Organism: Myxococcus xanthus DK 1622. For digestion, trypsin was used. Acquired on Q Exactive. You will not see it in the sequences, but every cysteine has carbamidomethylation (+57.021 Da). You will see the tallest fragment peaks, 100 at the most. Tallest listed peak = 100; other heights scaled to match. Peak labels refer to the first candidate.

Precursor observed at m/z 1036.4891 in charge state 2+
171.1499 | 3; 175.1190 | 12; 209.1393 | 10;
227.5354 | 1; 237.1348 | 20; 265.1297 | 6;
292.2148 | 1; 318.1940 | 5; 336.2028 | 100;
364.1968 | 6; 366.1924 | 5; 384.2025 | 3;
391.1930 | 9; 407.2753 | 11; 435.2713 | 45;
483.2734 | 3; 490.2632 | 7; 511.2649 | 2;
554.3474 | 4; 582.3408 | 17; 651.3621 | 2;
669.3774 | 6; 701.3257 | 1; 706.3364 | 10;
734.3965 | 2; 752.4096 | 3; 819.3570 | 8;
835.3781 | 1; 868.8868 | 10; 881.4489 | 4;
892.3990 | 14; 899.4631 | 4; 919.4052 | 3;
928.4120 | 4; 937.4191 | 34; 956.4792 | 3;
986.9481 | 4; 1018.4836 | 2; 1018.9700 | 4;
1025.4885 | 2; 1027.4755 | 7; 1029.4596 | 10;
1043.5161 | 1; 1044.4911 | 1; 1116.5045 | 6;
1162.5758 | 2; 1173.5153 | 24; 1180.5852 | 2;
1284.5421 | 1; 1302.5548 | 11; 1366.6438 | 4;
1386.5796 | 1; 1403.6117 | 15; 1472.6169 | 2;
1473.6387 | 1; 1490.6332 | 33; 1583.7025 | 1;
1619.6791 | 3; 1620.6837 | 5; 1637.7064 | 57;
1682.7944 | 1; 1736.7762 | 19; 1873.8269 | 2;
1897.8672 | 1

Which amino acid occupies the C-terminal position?
Arginine, written R.

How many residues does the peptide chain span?
Length: 19 residues.

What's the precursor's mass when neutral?
2070.964 Da [(m/z − 1.00728) × 2].

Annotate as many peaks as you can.
| m/z | ion |
|---|---|
| 175.12 | y1 +R |
| 391.19 | y3 +SE |
| 490.26 | y4 +V |
| 706.34 | y6 +SE |
| 835.38 | y7 +E |
| 892.40 | y8 +G |
| 1029.46 | y9 +H |
| 1116.50 | y10 +S |
| 1173.52 | y11 +G |
| 1302.55 | y12 +E |
| 1403.61 | y13 +T |
| 1490.63 | y14 +S |
| 1637.71 | y15 +F |
| 819.36 | y15²⁺ |
| 1736.78 | y16 +V |
| 868.89 | y16²⁺ |
| 1873.83 | y17 +H |
| 937.42 | y17²⁺ |
| 986.95 | y18²⁺ +V |
| 336.20 | b3 +VVH |
| 435.27 | b4 +V |
| 582.34 | b5 +F |
| 669.38 | b6 +S |
| 899.46 | b8 +TE |
| 956.48 | b9 +G |
| 1043.52 | b10 +S |
| 1180.59 | b11 +H |
| 1366.64 | b13 +GE |
| 1897.87 | b18 |
| 1284.54 | y12-H2O |
| 1386.58 | y13-NH3 |
| 1472.62 | y14-H2O |
| 1619.68 | y15-H2O |
| 1620.68 | y15-NH3 |
| 928.41 | y17-H2O²⁺ |
| 318.19 | b3-H2O |
| 651.36 | b6-H2O |
| 752.41 | b7-H2O |
| 881.45 | b8-H2O |
| 1162.58 | b11-H2O |
| 171.15 | a2 |
| 407.28 | a4 |
| 554.35 | a5 |
| 1027.48 | prec-H2O²⁺ |
| 209.14 | int. VH-CO |
| 237.13 | int. VH |
| 384.20 | int. HVF |
| 483.27 | int. VHVF |

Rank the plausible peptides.
VVHVFSTEGSHGESEVSER
P(correct): 99%
Not ruled out: none in contention

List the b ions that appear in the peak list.
b3, b4, b5, b6, b8, b9, b10, b11, b13 and b18.

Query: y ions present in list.
y1, y3, y4, y6, y7, y8, y9, y10, y11, y12, y13, y14, y15, y16, y17 and y18.